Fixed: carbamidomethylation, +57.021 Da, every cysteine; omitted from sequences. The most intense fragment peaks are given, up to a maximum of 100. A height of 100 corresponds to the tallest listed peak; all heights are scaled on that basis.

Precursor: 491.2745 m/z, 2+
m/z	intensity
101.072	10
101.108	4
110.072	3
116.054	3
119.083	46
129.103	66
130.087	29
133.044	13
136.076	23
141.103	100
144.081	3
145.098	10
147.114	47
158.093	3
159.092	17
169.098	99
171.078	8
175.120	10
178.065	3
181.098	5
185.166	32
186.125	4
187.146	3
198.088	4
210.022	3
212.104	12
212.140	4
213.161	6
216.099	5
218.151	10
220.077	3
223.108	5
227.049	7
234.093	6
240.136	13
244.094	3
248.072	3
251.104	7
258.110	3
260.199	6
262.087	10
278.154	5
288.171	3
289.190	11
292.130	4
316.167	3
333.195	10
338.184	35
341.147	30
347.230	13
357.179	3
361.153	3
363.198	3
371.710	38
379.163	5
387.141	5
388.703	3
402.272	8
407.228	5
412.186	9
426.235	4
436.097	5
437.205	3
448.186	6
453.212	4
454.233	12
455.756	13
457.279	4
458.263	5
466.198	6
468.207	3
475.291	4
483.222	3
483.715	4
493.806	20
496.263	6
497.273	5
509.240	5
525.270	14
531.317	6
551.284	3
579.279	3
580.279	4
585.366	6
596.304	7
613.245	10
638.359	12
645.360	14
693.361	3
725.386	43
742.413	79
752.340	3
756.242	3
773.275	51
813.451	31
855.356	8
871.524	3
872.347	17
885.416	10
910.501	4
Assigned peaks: 147.114 -> y1 +K, 218.151 -> y2 +A, 289.190 -> y3 +A, 402.272 -> y4 +I, 531.317 -> y5 +E, 645.360 -> y6 +N, 742.413 -> y7 +P, 371.710 -> y7++, 813.451 -> y8 +A, 407.228 -> y8++, 910.501 -> y9 +P, 455.756 -> y9++, 169.098 -> b2 +AP, 240.136 -> b3 +A, 580.279 -> b6 +PNE, 693.361 -> b7 +I, 129.103 -> y1-H2O, 130.087 -> y1-NH3, 725.386 -> y7-NH3, 363.198 -> y7-NH3++, 141.103 -> a2, 212.140 -> a3, 212.104 -> internal-PN, 216.099 -> internal-NE-CO, 244.094 -> internal-NE, 341.147 -> internal-PNE, 357.179 -> internal-NEI, 412.186 -> internal-APNE, 454.233 -> internal-PNEI, 509.240 -> internal-PAPNE, 525.270 -> internal-PNEIA, 596.304 -> internal-PNEIAA, 101.108 -> immonium K
Proposed sequence: APAPNEIAAK, 99%
Modifications: none; Error: +5.4 ppm; Explained intensity: 57%; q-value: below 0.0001; Neutral mass: 980.534 Da

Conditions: The sample analysed here came from Candida albicans. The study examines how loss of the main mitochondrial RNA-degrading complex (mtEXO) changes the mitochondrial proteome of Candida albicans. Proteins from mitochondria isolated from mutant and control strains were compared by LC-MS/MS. Experimental condition: material: isolated mitochondria; extract: FASP trypsin digest. Digest: trypsin. Spectra were acquired by HCD fragmentation; the instrument was LTQ Orbitrap Elite.